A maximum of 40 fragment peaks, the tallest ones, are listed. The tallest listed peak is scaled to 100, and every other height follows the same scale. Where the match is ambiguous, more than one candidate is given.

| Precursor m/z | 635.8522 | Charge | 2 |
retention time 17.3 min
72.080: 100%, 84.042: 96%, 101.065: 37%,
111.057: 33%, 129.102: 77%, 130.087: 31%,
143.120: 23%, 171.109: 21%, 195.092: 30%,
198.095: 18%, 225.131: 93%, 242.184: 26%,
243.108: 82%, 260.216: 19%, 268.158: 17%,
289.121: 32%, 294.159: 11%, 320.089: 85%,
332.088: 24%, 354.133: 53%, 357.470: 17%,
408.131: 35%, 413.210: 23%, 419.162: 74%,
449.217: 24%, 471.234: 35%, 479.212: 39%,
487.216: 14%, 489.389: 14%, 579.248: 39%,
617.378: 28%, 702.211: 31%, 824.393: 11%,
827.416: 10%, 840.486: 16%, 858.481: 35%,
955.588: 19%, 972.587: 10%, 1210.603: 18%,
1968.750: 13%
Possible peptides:
1. AVQNQLEIDIK, 60%
Peak assignments: y7 (858.481), b2 (171.109), b4 (413.210), y1-18 (129.102), y1-17 (130.087), y2-18 (242.184), y7-18 (840.486), a2 (143.120), imm(V) (72.080), imm(E-18) (84.042)

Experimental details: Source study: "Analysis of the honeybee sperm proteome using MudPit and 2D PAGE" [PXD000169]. This sample is of Apis mellifera origin. The protease here was trypsin.